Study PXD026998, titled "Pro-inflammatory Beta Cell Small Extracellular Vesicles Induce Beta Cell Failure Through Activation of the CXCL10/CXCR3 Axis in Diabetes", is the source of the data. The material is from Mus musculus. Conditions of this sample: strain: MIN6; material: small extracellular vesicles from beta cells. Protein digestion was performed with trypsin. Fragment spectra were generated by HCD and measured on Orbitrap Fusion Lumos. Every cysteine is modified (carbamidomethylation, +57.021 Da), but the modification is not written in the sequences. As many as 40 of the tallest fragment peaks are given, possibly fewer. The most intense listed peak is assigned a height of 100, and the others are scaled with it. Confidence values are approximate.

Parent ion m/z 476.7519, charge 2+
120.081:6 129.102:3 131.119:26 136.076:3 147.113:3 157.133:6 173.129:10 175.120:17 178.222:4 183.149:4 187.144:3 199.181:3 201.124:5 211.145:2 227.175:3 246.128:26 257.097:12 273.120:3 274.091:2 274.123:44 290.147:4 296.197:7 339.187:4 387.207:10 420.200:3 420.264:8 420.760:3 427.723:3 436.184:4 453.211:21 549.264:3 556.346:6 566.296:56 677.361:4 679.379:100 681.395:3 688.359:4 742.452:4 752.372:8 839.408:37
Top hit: LCILYDR (prob. 99%)
Error: +4.7 ppm
Cleavages seen: 6 of 6
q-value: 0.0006
Protein match: Alpha-1-antiproteinase (SERPINA1, P34955)
Organism: Bos taurus
Neutral mass: 951.489 Da
Peptide ends: one end was not made by the enzyme
Order not fixed by the main ion series: none
Interpreted peaks: [(175.120, "y1 +R"), (290.147, "y2 +D"), (453.211, "y3 +Y"), (566.296, "y4 +L"), (679.379, "y5 +I"), (839.408, "y6 +C"), (274.123, "b2 +LC"), (387.207, "b3 +I"), (273.120, "y2-17"), (436.184, "y3-17"), (549.264, "y4-17"), (246.128, "a2"), (199.181, "internal-IL-28"), (227.175, "internal-IL"), (136.076, "immonium Y")]